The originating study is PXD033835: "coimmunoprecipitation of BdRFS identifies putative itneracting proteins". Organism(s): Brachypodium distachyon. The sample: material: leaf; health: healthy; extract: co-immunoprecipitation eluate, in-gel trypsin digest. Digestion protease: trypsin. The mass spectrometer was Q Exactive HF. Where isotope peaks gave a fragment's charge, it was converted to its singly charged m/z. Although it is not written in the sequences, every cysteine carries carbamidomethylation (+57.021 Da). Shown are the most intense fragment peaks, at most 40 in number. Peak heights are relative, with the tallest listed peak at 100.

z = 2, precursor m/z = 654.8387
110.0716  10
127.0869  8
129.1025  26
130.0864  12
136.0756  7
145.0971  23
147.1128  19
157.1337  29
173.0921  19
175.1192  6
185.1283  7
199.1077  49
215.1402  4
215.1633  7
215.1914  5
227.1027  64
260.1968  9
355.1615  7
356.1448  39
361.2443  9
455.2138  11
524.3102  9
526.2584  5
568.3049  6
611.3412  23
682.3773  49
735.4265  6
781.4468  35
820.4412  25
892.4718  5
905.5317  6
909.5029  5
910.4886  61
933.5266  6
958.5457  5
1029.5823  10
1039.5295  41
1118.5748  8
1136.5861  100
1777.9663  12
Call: ATPEQ[+0.9840]VASYTLK
Confidence: almost certain, 98%
Modifications: deamidation on Q5 | Molecular formula: C58H93N13O21 | Calculated monoisotopic mass: 1307.6609 Da | Precursor mass error: +1.5 ppm | Matched intensity: 79% | Cleavages seen: 10 of 11 | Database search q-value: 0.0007 | From protein: Fructose-bisphosphate aldolase (LOC100836194, I1IN47) | Protein positions: 271-282 | Measured neutral mass: 1307.663 Da
Identified fragments:
mz,ion
129.1025,y1-H2O
130.0864,y1-NH3
136.0756,immonium Y
145.0971,a2
147.1128,y1
173.0921,b2
199.1077,internal-TP
215.1402,internal-TL
227.1027,internal-PE
260.1968,y2
356.1448,internal-PEQ[+0.9840]
361.2443,y3
455.2138,internal-PEQ[+0.9840]V
524.3102,y4
611.3412,y5
682.3773,y6
781.4468,y7
892.4718,y8-H2O
910.4886,y8
1039.5295,y9
1118.5748,y10-H2O
1136.5861,y10